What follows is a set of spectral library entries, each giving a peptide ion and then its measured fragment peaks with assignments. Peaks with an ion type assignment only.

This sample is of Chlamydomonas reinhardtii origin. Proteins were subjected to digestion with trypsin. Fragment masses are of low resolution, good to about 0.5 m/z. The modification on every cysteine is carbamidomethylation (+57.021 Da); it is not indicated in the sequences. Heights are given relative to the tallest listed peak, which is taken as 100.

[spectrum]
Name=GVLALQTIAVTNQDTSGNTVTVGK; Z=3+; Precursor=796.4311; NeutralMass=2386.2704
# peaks
404.20; 42 = y4,
405.25; 12 = y4 isotope,
604.04; 20 = y12²⁺,
683.52; 11 = b7,
711.44; 100 = y14²⁺,
761.04; 46 = y15²⁺,
763.53; 28 = b15²⁺,
775.44; 33 = y8,
776.52; 15 = y8 isotope,
787.56; 31 = y16-H2O²⁺,
853.03; 18 = y17²⁺,
862.51; 27 = y9,
867.51; 22 = b9,
868.59; 11 = b9 isotope,
903.72; 15 = y18²⁺,
948.63; 23 = b10-H2O,
963.58; 25 = y10,
964.57; 14 = y10 isotope,
966.61; 54 = b10,
967.63; 57 = y19²⁺,
983.74; 49 = b20-H2O²⁺,
992.66; 22 = b20²⁺,
1024.29; 14 = y20²⁺,
1043.24; 11 = b21²⁺,
1067.64; 14 = b11,
1078.52; 18 = y11,
1083.82; 84 = b22-H2O²⁺
Reliability: 99%